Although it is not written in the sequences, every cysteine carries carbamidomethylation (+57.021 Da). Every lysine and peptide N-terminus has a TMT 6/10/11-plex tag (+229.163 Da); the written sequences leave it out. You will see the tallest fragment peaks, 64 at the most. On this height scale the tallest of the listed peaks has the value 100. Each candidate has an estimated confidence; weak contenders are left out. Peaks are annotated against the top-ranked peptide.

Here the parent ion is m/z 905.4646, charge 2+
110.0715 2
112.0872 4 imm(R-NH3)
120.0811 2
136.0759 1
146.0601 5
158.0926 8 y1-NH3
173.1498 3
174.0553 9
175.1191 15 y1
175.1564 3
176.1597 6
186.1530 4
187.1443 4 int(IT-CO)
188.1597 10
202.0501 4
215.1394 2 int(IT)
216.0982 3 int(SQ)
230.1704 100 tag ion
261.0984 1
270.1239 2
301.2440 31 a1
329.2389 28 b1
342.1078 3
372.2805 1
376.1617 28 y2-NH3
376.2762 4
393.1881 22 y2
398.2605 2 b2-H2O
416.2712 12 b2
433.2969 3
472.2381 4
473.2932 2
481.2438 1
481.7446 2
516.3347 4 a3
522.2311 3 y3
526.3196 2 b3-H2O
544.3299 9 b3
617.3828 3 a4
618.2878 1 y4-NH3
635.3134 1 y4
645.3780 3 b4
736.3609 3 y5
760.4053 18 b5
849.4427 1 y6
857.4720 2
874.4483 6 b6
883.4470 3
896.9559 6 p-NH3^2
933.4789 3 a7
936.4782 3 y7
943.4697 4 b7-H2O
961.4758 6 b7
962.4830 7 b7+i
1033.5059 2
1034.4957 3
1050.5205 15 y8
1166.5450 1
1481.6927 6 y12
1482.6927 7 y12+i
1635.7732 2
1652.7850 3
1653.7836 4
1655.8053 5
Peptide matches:
1. VSQTDNSITLEW(+31.99)R (prob. 90%)
Molecular formula: C74[13C]4H125N20[15N]O28 | Theoretical neutral mass: 1808.9107 Da | Protein: Tenascin (Tnc, Q80YX1) | Organism: Mus musculus | Precursor neutral mass: 1808.915 Da | Order not shown by the fragments: none

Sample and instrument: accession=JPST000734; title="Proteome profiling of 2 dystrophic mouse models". Organism of origin: Mus musculus. Sample conditions: strain: C57BL/6 background; material: tibialis anterior muscle; health: mixed: healthy and Duchenne muscular dystrophy models; time: 80 weeks of age; multiplexed genotypes: wild type, mdx, mdx52 (3 mice each); fraction: IEF fraction 33. Enzyme: trypsin. Peptides were fragmented with HCD and the spectra were recorded on Q Exactive.